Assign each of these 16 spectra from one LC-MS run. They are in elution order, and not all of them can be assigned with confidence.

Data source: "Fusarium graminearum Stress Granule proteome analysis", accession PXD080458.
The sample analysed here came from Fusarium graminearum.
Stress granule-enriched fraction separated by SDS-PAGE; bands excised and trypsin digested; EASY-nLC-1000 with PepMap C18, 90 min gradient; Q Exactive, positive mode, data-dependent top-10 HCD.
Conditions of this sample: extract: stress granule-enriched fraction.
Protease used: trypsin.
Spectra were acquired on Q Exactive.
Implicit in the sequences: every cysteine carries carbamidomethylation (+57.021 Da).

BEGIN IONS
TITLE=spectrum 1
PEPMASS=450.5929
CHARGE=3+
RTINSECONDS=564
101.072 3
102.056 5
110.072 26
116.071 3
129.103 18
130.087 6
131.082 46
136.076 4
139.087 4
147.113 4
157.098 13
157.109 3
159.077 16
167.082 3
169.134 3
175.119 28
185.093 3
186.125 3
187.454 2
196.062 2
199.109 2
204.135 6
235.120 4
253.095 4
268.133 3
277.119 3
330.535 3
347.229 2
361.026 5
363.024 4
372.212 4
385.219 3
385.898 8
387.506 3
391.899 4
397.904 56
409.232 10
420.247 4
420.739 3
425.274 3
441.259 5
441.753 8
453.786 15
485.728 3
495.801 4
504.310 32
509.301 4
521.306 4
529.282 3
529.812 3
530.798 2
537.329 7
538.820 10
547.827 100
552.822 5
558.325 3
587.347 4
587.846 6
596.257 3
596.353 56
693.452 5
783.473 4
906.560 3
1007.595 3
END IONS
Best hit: no confident match

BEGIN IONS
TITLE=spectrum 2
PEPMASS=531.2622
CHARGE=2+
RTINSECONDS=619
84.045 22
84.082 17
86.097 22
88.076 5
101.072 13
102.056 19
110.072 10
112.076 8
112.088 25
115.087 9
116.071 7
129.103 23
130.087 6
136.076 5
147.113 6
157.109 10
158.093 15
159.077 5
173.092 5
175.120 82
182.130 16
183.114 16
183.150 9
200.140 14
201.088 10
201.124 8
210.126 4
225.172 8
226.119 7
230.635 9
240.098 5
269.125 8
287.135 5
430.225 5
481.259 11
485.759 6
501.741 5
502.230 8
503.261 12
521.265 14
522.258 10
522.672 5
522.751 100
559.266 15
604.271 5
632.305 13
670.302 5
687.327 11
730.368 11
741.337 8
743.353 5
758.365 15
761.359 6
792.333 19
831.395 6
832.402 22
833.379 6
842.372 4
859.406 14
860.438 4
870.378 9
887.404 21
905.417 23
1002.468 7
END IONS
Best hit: RLEQCEAR [low]; else RLEQCAER [very low]
The order of two neighbouring residues is in doubt.
Interpreted peaks, assuming the first:
imm(E-H2O)	84.045
imm(L/I)	86.097
imm(Q)	101.072
imm(E)	102.056
imm(R-NH3)	112.088
y1-H2O	157.109
y1-NH3	158.093
y1	175.120
parent-H2O²⁺	522.258
parent-NH3²⁺	522.751
b5-NH3	670.302
b5	687.327
y6	792.333
a7	859.406
b7-NH3	870.378
b7	887.404
y7	905.417

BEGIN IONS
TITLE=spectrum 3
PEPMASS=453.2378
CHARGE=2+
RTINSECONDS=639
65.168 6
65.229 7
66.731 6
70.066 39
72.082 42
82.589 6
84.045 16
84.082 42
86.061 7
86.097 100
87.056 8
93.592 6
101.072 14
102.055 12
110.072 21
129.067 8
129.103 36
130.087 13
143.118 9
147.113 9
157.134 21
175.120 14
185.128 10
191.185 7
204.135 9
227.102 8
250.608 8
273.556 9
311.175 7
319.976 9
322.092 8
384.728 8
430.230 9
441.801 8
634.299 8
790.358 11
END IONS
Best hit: unidentified

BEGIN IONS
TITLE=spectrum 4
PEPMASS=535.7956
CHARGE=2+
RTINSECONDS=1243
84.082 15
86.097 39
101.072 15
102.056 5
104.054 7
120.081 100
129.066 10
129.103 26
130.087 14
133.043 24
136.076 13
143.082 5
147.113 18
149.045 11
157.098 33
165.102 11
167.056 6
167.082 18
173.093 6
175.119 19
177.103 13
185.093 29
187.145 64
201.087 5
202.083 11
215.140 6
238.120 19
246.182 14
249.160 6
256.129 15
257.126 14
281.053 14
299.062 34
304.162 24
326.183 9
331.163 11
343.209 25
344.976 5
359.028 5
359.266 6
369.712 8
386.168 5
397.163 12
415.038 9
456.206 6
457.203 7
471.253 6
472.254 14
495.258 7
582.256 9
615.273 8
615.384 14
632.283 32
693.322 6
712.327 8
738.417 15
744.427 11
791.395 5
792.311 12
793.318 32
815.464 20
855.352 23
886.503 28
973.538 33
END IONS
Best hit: not identified

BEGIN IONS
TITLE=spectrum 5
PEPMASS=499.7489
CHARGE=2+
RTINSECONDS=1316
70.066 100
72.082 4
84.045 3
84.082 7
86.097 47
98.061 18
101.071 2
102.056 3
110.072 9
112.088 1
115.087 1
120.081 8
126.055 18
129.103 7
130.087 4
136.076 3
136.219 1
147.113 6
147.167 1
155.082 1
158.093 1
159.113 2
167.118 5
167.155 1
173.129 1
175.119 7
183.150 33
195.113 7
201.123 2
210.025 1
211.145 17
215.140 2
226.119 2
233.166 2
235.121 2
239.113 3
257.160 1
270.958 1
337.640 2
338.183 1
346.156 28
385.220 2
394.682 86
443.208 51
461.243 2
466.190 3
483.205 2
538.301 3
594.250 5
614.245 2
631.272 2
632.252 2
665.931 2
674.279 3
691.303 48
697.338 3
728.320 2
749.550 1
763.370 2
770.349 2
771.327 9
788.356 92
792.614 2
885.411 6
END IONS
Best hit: IPPPQCMR [very high]
Modified residues: only the fixed ones
Calculated monoisotopic mass: 997.4837 Da
From protein: Translation initiation factor IF2/IF5 domain-containing protein (FUG_LOCUS179050, A0A2H3GNT0)
Protein's organism: Gibberella zeae
Order taken from the database: C6-M7
Interpreted peaks:
imm(P)	70.066
imm(Q-NH3)	84.045
imm(L/I)	86.097
imm(Q)	101.071
imm(R-NH3)	112.088
y1-NH3	158.093
internal PP-CO	167.118
y1	175.119
a2	183.150
internal PP	195.113
b2	211.145
internal PQ	226.119
y5-NH3²⁺	337.640
y5²⁺	346.156
y6²⁺	394.682
y7²⁺	443.208
y3	466.190
internal PPQC	483.205
y4	594.250
internal PPQCM	614.245
y5-NH3	674.279
y5	691.303
y6-NH3	771.327
y6	788.356
y7	885.411

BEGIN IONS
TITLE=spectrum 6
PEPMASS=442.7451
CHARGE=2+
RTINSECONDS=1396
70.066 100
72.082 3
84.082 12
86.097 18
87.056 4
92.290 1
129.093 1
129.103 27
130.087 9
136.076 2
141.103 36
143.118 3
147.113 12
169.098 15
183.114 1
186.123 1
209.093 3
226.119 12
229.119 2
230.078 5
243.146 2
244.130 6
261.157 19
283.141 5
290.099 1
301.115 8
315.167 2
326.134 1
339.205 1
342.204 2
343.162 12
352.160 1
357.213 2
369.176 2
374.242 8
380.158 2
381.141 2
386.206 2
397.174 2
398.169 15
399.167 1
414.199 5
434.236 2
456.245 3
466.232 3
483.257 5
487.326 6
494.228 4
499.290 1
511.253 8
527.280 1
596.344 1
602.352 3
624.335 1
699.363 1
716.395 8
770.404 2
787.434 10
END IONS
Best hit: PANDLLNK [high]
Modified residues: none
Calculated monoisotopic mass: 883.4763 Da
Order taken from the database: none
Interpreted peaks:
imm(P)	70.066
imm(K-NH3)	84.082
imm(L/I)	86.097
imm(N)	87.056
y1-H2O	129.103
y1-NH3	130.087
a2	141.103
y1	147.113
b2	169.098
internal DL	229.119
internal ND	230.078
y2-H2O	243.146
y2-NH3	244.130
y2	261.157
b3	283.141
internal AND	301.115
internal DLL	342.204
internal NDL	343.162
y3-NH3	357.213
y3	374.242
b4-H2O	380.158
b4-NH3	381.141
b4	398.169
internal ANDL	414.199
parent-NH3²⁺	434.236
internal NDLL	456.245
a5	483.257
y4	487.326
b5-NH3	494.228
b5	511.253
a6	596.344
y5	602.352
b6	624.335
y6-NH3	699.363
y6	716.395
y7-NH3	770.404
y7	787.434

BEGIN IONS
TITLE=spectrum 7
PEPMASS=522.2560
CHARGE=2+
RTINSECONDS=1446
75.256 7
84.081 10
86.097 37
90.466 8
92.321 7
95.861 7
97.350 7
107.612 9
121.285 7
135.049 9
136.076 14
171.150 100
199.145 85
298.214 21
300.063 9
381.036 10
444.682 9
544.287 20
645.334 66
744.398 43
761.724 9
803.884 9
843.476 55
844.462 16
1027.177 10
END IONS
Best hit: no reliable match

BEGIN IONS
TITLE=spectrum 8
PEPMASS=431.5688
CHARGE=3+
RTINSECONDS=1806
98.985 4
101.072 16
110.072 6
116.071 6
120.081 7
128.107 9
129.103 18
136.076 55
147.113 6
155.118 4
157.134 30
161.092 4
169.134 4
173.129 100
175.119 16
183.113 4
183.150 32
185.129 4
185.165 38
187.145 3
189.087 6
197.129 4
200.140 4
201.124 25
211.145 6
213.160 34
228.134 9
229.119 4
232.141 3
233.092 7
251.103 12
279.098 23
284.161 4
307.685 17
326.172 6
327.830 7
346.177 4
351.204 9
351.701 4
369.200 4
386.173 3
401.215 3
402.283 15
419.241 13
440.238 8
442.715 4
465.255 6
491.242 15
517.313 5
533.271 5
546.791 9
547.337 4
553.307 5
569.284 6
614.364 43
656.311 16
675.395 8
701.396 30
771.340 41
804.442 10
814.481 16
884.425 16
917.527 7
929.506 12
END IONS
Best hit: TVYDLSPDKVR [high]
Modified residues: none
Calculated monoisotopic mass: 1291.6772 Da
From protein: Uncharacterized protein (FUG_LOCUS407377, A0A4U9EZ64)
Protein's organism: Gibberella zeae
Order taken from the database: T1-V2, K9-V10
Interpreted peaks:
imm(Y)	136.076
a2	173.129
y1	175.119
b2-H2O	183.113
b2	201.124
internal DL	229.119
internal YD-CO	251.103
internal YD	279.098
y5²⁺	307.685
b3-H2O	346.177
y6²⁺	351.204
y3	402.283
y8²⁺	465.255
y4	517.313
y9²⁺	546.791
y5	614.364
y6	701.396
y7	814.481
y8	929.506
Likely interfering peptide: AISTLEQKPFR (3+, m/z 430.58): b2 185.129, y3 419.241, y4 547.337, y5 675.395, y6 804.442, y7 917.527

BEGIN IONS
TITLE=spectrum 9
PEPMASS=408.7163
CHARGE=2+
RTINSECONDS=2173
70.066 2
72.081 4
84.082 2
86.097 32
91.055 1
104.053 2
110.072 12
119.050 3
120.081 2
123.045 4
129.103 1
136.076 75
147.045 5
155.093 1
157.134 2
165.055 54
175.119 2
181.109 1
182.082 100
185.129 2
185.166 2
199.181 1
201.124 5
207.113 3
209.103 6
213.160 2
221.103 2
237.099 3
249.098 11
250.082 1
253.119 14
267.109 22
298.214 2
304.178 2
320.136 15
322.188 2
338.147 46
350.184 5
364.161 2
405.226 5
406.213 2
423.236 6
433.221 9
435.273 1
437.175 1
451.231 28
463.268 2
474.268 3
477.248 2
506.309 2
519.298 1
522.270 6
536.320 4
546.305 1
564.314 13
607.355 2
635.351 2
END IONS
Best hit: not identified

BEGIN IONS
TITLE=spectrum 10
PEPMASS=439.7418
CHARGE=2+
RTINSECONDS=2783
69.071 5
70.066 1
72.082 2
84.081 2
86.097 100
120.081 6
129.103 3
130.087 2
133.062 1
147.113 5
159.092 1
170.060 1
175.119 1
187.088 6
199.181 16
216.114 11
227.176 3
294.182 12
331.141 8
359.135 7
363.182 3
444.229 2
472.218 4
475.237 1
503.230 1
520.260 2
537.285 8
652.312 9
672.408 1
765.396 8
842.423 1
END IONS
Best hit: unidentified

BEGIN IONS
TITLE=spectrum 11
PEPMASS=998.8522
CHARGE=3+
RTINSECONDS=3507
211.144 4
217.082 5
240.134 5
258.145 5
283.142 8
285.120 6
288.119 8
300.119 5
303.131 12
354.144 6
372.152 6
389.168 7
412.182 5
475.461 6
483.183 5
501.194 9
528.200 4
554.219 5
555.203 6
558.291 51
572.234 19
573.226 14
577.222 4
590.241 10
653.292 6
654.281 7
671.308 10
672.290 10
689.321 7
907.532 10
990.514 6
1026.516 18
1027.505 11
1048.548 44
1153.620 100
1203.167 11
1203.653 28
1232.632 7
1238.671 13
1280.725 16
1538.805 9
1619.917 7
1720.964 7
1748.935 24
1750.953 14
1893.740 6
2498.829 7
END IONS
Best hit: SNTSEAVPLPVCALRPLYPEIEPNAEK [high]
Modified residues: only the fixed ones
Calculated monoisotopic mass: 2993.5168 Da
From protein: Uncharacterized protein (FUG_LOCUS431529, A0A4U9FE68)
Protein's organism: Gibberella zeae
Order taken from the database: S1-T3, S4-E5, P8-L9, P10-Y18, P19-E22, P23-K27
Interpreted peaks:
internal PL	211.144
internal SE	217.082
y2-H2O	258.145
internal PNA	283.142
b3-H2O	285.120
internal SEA	288.119
b3	303.131
b4-H2O	372.152
internal TSEA	389.168
internal EPNA	412.182
b5-H2O	501.194
y5	558.291
b6-H2O	572.234
b6	590.241
b7-H2O	671.308
b7-NH3	672.290
y9	1026.516
y18²⁺	1048.548
y20²⁺	1153.620
y22²⁺	1238.671
y13-NH3	1538.805

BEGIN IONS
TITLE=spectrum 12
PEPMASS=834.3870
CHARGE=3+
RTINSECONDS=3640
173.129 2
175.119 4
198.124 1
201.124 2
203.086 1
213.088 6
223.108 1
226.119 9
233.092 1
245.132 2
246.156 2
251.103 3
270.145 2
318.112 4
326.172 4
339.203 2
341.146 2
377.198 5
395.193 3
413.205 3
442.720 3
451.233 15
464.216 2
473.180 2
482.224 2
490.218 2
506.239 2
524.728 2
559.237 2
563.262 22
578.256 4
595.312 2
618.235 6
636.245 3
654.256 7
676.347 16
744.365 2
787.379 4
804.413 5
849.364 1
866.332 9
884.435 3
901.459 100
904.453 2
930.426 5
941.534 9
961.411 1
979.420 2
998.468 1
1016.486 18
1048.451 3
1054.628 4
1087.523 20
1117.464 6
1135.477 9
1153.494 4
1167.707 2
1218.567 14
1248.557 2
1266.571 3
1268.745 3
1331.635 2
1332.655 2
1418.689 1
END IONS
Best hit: no peptide assigned

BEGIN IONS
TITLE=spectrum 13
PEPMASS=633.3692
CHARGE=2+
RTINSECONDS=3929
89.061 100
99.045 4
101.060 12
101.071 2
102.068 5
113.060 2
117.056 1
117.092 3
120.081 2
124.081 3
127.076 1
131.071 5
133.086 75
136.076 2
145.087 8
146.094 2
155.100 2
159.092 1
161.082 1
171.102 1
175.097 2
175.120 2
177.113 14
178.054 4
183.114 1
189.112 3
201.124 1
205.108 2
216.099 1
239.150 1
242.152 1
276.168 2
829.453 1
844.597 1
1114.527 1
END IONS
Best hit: none found

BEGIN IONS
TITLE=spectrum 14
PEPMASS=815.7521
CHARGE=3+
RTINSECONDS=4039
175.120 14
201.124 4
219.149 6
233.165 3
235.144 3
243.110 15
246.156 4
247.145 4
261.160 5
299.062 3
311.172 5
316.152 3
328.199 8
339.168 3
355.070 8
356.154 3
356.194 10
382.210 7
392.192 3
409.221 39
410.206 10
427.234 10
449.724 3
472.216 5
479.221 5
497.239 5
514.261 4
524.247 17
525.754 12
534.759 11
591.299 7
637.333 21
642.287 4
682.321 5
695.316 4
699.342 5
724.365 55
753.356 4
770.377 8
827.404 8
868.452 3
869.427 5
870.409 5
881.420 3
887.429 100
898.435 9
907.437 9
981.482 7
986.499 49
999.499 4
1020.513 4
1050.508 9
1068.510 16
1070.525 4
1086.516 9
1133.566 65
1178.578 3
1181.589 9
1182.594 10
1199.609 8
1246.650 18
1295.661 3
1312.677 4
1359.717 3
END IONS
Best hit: unidentified

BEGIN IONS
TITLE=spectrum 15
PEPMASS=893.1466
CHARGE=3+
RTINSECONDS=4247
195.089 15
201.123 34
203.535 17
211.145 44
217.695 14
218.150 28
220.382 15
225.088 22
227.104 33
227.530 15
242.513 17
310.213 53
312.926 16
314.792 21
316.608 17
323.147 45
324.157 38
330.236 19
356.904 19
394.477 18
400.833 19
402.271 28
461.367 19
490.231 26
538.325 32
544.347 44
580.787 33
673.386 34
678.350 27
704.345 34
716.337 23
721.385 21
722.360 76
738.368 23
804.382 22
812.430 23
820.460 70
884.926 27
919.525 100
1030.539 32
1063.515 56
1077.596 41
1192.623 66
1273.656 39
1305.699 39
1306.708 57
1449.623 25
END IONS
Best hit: unidentified

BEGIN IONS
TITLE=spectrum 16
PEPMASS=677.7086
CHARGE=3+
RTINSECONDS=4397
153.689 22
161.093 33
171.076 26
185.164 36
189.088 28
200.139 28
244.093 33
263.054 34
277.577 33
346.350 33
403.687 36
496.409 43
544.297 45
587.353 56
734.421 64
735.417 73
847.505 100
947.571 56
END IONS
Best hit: STELLNEGIQVLFNQVVK [high]
Modified residues: none
Calculated monoisotopic mass: 2030.1048 Da
From protein: Conserved oligomeric Golgi complex subunit 4 (FUG_LOCUS145546, A0A2H3G4K0)
Protein's organism: Gibberella zeae
Order taken from the database: S1-T2, E3-L5, N6-V11, N14-K18
Interpreted peaks:
a2	161.093
b2-H2O	171.076
b2	189.088
internal NE	244.093
b5	544.297
y5	587.353
y6	734.421
y13-H2O²⁺	735.417
y7	847.505